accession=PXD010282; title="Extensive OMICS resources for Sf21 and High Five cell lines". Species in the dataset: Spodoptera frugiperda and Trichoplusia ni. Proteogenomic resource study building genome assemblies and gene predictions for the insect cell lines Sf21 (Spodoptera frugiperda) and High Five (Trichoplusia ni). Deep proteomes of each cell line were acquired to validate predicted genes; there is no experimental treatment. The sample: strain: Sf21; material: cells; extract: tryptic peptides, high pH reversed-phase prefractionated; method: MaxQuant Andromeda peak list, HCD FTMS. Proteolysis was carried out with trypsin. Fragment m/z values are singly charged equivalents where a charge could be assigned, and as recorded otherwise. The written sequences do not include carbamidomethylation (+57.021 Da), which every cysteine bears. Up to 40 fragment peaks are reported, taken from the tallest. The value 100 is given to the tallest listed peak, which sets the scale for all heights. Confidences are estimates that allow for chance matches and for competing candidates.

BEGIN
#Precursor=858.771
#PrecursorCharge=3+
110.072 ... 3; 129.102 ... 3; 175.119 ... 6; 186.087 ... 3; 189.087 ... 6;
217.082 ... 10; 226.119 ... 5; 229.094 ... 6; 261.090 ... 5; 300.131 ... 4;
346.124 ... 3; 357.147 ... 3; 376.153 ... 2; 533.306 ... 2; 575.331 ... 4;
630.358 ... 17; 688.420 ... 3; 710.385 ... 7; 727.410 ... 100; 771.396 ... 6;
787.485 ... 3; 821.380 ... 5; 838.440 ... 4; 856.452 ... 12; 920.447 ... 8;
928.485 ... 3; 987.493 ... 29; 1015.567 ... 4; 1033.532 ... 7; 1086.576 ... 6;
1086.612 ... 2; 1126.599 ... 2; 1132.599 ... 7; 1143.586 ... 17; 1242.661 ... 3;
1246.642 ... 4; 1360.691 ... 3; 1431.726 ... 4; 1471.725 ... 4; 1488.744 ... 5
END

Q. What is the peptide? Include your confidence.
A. SEEPQLHVLVNNAGVMEPPASVTR (0.99)

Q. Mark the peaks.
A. {"727.410": "y7", "987.493": "y9", "630.358": "y6", "1143.586": "y11", "856.452": "y8", "217.082": "b2", "920.447": "b8", "1132.599": "b10", "1033.532": "b9", "710.385": "y7-NH3", "175.119": "y1", "771.396": "y15 2+", "189.087": "a2", "229.094": "internal NN", "1488.744": "b14", "261.090": "internal ME", "821.380": "b7", "226.119": "internal PQ", "575.331": "internal PQLHV", "1246.642": "b11", "300.131": "internal NNA", "1471.725": "b14-NH3", "1431.726": "b13", "838.440": "y8-H2O", "346.124": "b3", "186.087": "internal NA", "1360.691": "b12", "110.072": "immonium H", "533.306": "y5"}

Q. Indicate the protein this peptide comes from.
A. Retinol dehydrogenase 13-like (LOC118275700, A0A2H1V0I4, Spodoptera frugiperda), residues 116 to 139.

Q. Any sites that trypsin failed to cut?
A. It has none.

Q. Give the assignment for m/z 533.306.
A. m/z 533.306: y5, the last 5 residues (ASVTR), charge 1+.

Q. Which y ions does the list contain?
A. y1, y5, y6, y7, y8, y9, y11 and y15.